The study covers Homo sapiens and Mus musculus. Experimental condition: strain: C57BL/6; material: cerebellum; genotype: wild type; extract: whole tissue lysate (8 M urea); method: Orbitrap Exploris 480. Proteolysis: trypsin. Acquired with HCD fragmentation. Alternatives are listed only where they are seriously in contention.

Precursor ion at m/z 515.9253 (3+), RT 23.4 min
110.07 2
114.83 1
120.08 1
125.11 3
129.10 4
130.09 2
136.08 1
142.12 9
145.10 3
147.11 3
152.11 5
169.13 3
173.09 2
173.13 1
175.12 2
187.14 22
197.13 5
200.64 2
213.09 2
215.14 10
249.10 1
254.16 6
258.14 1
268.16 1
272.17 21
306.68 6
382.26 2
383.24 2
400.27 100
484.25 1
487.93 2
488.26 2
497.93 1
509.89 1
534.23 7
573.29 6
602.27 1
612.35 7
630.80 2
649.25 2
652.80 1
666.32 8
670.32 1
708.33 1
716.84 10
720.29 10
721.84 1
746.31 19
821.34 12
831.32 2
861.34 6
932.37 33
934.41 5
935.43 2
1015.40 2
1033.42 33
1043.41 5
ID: LTADFRDDPDPRK
How sure: 0.99
Modifications: none
Molecular formula: C66H104N20O23
Mass error: -2.7 ppm
Matched intensity: 52%
Cleavages seen: 7 of 12
Order not shown by the fragments: F5-D8, P9-D10, P11-R12
Annotation: 147.11 = y1; 400.27 = y3; 200.64 = y3^2; 612.35 = y5; 306.68 = y5^2; 573.29 = y9^2; 630.80 = y10^2; 666.32 = y11^2; 716.84 = y12^2; 215.14 = b2; 129.10 = y1-H2O; 130.09 = y1-NH3; 382.26 = y3-H2O; 383.24 = y3-NH3; 708.33 = y12-NH3^2; 197.13 = b2-H2O; 268.16 = b3-H2O; 187.14 = a2; 145.10 = TA-CO internal; 173.09 = TA internal; 213.09 = DP internal; 254.16 = PR internal; 534.23 = DFRD internal; 120.08 = imm F